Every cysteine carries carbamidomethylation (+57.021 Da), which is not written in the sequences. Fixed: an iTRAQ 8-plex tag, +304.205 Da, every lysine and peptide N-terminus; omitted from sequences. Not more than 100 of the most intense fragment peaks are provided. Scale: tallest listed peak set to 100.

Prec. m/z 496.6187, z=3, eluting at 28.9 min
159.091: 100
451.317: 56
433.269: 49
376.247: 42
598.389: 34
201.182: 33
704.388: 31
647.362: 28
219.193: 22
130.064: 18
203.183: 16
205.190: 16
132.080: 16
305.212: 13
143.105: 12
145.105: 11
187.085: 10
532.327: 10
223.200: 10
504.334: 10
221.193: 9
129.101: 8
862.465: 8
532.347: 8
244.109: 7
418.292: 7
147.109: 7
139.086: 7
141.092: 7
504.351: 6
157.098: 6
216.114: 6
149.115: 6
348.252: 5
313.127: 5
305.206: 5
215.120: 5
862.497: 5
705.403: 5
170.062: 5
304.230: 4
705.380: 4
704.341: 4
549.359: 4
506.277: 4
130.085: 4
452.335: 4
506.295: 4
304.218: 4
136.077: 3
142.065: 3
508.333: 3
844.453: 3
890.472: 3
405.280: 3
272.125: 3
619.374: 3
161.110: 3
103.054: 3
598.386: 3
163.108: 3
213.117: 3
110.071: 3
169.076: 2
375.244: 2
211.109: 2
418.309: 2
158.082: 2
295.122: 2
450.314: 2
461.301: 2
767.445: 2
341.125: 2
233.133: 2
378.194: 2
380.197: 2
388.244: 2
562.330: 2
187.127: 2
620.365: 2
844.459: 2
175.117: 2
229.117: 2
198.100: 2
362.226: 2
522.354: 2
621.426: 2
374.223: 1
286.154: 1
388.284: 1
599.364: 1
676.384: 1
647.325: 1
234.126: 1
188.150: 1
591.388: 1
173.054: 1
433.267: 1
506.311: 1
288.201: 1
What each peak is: 451.317 -> y(1) +K; 598.386 -> y(2) +F; 376.247 -> b(1) +A; 433.269 -> b(2) +G; 532.347 -> b(3) +V; 647.362 -> b(4) +D; 704.388 -> b(5) +G; 890.472 -> b(6) +W; 767.445 -> y(3)-NH3; 348.252 -> a(1); 405.280 -> a(2); 504.351 -> a(3); 619.374 -> a(4); 862.465 -> a(6); 129.101 -> internal GV-CO; 157.098 -> internal GV; 173.054 -> internal DG; 216.114 -> internal GW-CO; 244.109 -> internal GW; 272.125 -> internal GVD; 159.091 -> immonium W; 305.212 -> intact tag
Possible peptides: {"AGVDGWFK": "99%"}
Mods: only the fixed ones | Chemical formula: C56[13C]14H106N16[15N]2O17 | Calculated monoisotopic mass: 1486.8394 Da | Protein match: Protein kinase C (PRKCB, A0ABI7YS37) | Location: 269-276 | Organism: Felis catus | Stretches of unproven order: none

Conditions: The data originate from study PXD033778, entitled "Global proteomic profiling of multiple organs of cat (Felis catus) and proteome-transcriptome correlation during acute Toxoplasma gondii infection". The material is from Felis catus. Sample conditions: time: 7 days post-infection. The protease used was trypsin. Tandem mass spectra were obtained on TripleTOF 5600.